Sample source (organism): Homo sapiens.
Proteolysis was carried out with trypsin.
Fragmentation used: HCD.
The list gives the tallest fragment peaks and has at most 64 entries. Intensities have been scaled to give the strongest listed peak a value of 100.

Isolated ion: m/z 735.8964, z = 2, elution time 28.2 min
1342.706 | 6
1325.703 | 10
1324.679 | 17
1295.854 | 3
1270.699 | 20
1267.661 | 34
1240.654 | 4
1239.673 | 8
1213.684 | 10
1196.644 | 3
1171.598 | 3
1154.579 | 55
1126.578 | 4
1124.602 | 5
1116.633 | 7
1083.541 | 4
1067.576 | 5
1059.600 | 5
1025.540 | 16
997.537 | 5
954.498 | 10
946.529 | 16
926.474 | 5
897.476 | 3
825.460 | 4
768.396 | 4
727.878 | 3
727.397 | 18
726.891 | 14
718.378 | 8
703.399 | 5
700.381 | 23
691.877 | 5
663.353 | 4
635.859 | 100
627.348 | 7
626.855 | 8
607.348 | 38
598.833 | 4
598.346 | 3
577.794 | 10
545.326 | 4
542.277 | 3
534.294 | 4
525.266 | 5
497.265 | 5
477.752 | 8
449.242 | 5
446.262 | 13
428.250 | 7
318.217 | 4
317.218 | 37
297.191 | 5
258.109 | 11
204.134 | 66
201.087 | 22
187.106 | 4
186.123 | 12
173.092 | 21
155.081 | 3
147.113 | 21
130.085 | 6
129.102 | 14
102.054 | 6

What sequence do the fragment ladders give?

Precursor m/z 735.8964, charge 2+, neutral mass 1469.778 Da.

The y series goes from the C-terminus, and its starting value is water plus a proton (19.018):
y1 147.113: +128.095 = K
y2 204.134: +57.021 = G
y3 317.218: +113.084 = L/I
y4 446.262: +129.044 = E
y5 545.326: +99.064 = V
y7 703.399: +158.073 = a mass that would fit A + S, or G + T
y9 946.529: +243.130 = a mass that would fit D + K, or R + S
y10 1059.600: +113.071 = L/I
y11 1116.633: +57.033 = G
y12 1213.684: +97.051 = P
y13 1270.699: +57.015 = G
Intact peptide (MH+) less the final y ion: 200.09 = a mass that would fit A + E

b ladder as read from the N-terminus, with a proton (1.007) as the base:
b2 201.087: +200.080 = a mass that would fit A + E
b3 258.109: +57.022 = G
b 525.266: +267.157 = a gap, not read here
b 768.396: +243.130 = a mass that would fit D + K, or R + S
b 926.474: +158.078 = a mass that would fit A + S, or G + T
b 1025.540: +99.066 = V
b 1154.579: +129.039 = E
b 1267.661: +113.082 = L/I
b 1324.679: +57.018 = G
Difference between MH+ less water and the last b ion: 128.10 = K

Sequence with mass gaps: <200.080>GPGL<243.130><158.078>VELGK. Each L may be isoleucine.

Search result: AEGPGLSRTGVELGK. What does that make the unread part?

The gap of 200.080 is AE, calculated 200.080.
The gap of 243.130 is SR, calculated 243.133.
The gap of 158.078 is TG, calculated 158.069.
Its calculated mass is 1469.784 Da, and the precursor gives 1469.778.

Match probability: 99%
Ions assigned: 102.054 is immonium E | 129.102 is y1-H2O | 130.085 is y1-NH3 | 147.113 is y1 | 155.081 is int. GP | 173.092 is a2 | 186.123 is y2-H2O | 187.106 is y2-NH3 | 201.087 is b2 | 204.134 is y2 | 258.109 is b3 | 317.218 is y3 | 428.250 is y4-H2O | 446.262 is y4 | 525.266 is b6 | 545.326 is y5 | 577.794 is b12²⁺ | 598.346 is y12-H2O²⁺ | 598.833 is y12-NH3²⁺ | 607.348 is y12²⁺ | 626.855 is y13-H2O²⁺ | 627.348 is y13-NH3²⁺ | 635.859 is y13²⁺ | 700.381 is y14²⁺ | 703.399 is y7 | 726.891 is prec-H2O²⁺ | 727.397 is prec-H2O²⁺ iso1 | 768.396 is b8 | 926.474 is b10 | 946.529 is y9 | 997.537 is a11 | 1025.540 is b11 | 1059.600 is y10 | 1116.633 is y11 | 1126.578 is a12 | 1154.579 is b12 | 1213.684 is y12 | 1239.673 is a13 | 1267.661 is b13 | 1270.699 is y13 | 1324.679 is b14